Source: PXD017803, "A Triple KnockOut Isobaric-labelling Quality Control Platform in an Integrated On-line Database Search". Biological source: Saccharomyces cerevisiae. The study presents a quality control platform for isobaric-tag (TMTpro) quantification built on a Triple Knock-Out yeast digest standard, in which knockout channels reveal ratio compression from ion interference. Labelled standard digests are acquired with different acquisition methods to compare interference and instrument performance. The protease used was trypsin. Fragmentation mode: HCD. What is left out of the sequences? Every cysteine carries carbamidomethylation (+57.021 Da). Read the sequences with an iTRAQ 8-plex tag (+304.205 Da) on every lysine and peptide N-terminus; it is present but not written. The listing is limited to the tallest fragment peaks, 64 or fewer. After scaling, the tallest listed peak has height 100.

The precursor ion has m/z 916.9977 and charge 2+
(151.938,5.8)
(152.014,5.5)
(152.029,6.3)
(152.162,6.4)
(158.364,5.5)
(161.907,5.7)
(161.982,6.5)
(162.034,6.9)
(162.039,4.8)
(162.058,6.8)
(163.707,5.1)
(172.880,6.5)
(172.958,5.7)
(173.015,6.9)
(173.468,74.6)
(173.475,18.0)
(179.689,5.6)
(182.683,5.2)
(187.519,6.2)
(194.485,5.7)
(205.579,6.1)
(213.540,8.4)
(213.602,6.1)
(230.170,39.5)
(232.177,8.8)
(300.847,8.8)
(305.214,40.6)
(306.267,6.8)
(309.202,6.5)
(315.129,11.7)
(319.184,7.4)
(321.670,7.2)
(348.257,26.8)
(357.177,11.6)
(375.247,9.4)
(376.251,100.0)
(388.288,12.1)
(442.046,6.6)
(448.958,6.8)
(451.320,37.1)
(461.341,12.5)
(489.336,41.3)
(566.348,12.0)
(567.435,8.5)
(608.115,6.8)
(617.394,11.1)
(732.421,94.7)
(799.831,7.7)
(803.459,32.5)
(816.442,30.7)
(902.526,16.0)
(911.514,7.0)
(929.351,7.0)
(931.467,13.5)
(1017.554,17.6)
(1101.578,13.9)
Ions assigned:
451.320 → y1
566.348 → y2
816.442 → y4
931.467 → y5
1101.578 → y7
376.251 → b1
489.336 → b2
617.394 → b3
732.421 → b4
803.459 → b5
902.526 → b6
1017.554 → b7
348.257 → a1
461.341 → a2
315.129 → int(QDA)
357.177 → int(LQD)
305.214 → intact tag
Hits:
1) ALQDAVDSYDK 0.99
Modified residues: only the fixed ones
Molecular formula: C66[13C]14H129N19[15N]2O27
Intensity explained: 58%
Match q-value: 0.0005
Species: Saccharomyces cerevisiae
Stretches of unproven order: S8-Y9